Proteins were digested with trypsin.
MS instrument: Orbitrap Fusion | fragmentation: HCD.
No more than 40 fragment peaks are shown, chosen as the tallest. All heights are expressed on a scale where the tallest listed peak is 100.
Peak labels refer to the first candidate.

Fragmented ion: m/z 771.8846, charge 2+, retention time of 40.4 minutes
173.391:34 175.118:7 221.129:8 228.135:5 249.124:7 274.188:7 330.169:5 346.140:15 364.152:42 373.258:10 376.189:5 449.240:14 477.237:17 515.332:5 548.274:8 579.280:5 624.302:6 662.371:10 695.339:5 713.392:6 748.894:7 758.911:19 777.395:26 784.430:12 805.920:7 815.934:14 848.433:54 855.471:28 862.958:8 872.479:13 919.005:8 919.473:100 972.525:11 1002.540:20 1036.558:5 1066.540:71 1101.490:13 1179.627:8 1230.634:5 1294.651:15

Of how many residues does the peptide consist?
Its length is 14 residues.

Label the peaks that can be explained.
175.118 (y1 +R), 274.188 (y2 +V), 373.258 (y3 +V), 515.332 (y5 +AA), 662.371 (y6 +M(ox)), 777.395 (y7 +D), 848.433 (y8 +A), 919.473 (y9 +A), 1066.540 (y10 +F), 1179.627 (y11 +L), 1294.651 (y12 +D), 249.124 (b2 +FT), 364.152 (b3 +D), 477.237 (b4 +L), 624.302 (b5 +F), 695.339 (b6 +A), 713.392 (y7-CH4SO), 784.430 (y8-CH4SO), 855.471 (y9-CH4SO), 1002.540 (y10-CH4SO), 346.140 (b3-H2O), 221.129 (a2), 449.240 (a4), 330.169 (TDL internal), 376.189 (DLF internal)

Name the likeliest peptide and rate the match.
FTDLFAADM(ox)AAVVR 99%

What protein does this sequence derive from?
Adenylosuccinate synthetase (purA, A0A0D8FY96), residues 19 to 32.

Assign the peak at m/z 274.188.
The signal at m/z 274.188 corresponds to y2, namely the last 2 residues (VR), charge 1+.

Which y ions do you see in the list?
y1, y2, y3, y5, y6, y7, y8, y9, y10, y11 and y12.

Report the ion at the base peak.
The peak at m/z 919.473 belongs to y9, i.e. the last 9 residues (AADMAAVVR), charge 1+.